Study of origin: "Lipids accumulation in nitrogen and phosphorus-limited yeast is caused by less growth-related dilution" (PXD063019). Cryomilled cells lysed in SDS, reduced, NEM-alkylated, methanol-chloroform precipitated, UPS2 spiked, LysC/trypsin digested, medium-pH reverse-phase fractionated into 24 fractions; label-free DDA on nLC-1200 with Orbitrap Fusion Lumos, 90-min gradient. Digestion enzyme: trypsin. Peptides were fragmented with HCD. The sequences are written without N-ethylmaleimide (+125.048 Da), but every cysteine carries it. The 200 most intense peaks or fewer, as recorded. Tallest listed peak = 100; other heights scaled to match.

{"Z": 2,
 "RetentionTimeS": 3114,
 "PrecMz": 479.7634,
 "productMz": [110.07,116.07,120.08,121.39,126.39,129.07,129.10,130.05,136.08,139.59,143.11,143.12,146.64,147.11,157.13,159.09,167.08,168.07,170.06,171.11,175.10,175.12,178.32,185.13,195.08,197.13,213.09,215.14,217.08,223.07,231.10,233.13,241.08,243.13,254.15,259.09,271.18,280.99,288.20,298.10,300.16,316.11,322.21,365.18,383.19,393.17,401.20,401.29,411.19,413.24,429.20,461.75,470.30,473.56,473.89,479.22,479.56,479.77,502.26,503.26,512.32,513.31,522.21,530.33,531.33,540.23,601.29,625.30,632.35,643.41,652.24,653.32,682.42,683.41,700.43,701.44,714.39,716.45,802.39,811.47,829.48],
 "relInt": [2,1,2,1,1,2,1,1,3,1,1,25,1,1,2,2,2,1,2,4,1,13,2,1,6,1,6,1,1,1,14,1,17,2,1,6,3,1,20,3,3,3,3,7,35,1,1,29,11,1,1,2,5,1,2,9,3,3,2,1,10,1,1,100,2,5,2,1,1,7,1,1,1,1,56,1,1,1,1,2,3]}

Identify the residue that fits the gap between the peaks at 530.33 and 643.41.
Observed difference: 113.08. Matching residue: leucine or isoleucine (L/I). Residue mass: 113.08.

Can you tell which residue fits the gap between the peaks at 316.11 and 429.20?
The spacing of 113.09 matches leucine or isoleucine (L/I), whose residue mass is 113.08.

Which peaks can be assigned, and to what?
internal GI-28	143.12
internal GI	171.11
y1	175.12
internal IE-28	215.14
a2	231.10
b2-18	241.08
internal IE	243.13
b2	259.09
y2-17	271.18
y2	288.20
b3-18	298.10
internal EGI	300.16
b3	316.11
y5^2	322.21
a4	401.20
y3	401.29
b4-18	411.19
internal GIEI	413.24
b4	429.20
y4-18	512.32
y4	530.33
y4+i	531.33
b5-18	540.23
y5	643.41
b6-18	653.32
y6-18	682.42
y6-17	683.41
y6	700.43
y6+i	701.44
y7-18	811.47
y7	829.48

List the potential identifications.
EEGIEILR
Confidence: 99%

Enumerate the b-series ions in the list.
b2, b3 and b4.

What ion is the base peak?
m/z 530.33 corresponds to y4, i.e. the last 4 residues (EILR), charge 1+.

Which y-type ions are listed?
y1, y2, y3, y4, y5, y6 and y7.

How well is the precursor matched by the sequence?
Calculated m/z 479.7638 implies an error of -0.9 ppm.